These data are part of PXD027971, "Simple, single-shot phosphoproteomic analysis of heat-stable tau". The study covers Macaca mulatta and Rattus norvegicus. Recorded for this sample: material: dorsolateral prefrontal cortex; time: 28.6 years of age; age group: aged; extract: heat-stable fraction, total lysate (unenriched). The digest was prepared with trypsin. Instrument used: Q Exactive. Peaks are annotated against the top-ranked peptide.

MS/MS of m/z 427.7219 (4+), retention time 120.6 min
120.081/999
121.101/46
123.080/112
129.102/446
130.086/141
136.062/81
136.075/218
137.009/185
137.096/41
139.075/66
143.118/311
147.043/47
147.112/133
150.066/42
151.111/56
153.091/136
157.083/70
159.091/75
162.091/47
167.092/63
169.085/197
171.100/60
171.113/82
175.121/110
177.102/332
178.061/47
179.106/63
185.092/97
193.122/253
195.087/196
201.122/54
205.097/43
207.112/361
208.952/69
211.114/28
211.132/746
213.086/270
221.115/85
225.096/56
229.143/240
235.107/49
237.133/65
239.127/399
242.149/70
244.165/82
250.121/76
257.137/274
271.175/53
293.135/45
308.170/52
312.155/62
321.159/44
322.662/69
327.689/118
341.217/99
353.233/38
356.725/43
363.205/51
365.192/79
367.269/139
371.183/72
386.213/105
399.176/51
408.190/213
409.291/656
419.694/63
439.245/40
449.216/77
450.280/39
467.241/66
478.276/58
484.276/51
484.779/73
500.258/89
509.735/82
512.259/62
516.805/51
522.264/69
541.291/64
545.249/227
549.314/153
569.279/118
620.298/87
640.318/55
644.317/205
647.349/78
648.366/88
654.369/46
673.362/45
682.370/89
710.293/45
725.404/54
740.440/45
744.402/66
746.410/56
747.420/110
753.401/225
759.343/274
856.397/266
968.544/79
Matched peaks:
m/z 120.081: Imm-F
m/z 129.102: y1-H2O
m/z 177.102: a2
m/z 759.343: y7
m/z 856.397: y8
m/z 545.249: y5
m/z 753.401: b8
m/z 408.190: y4
m/z 644.317: y6
m/z 130.086: y1-NH3
m/z 147.112: y1
m/z 569.279: b6
m/z 341.217: internal GIAV
m/z 682.370: b7
m/z 365.192: internal GHIG
m/z 449.216: internal PDVH
m/z 250.121: y2
m/z 371.183: a4
m/z 242.149: internal GIA
m/z 322.662: y6++
m/z 419.694: y8-H2O++
m/z 312.155: internal VPD
m/z 512.259: b5
m/z 725.404: a8
m/z 308.170: internal GHI
m/z 399.176: b4
m/z 654.369: a7
m/z 321.159: y3
m/z 205.097: b2
Proposed peptide: GFGHIGIAVPDVHSACK
Confidence in the match: firm
Molecular formula: C76H118N22O21S | Calculated mass: 1706.8563 Da | Error: +1.3 ppm | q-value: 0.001 | Source protein: Lactoylglutathione lyase (EGK_14862, A0A8J8YFN9) | Organism: Macaca mulatta | Measured neutral mass: 1706.858 Da | Stretches of unproven order: G1-F2, G3-H4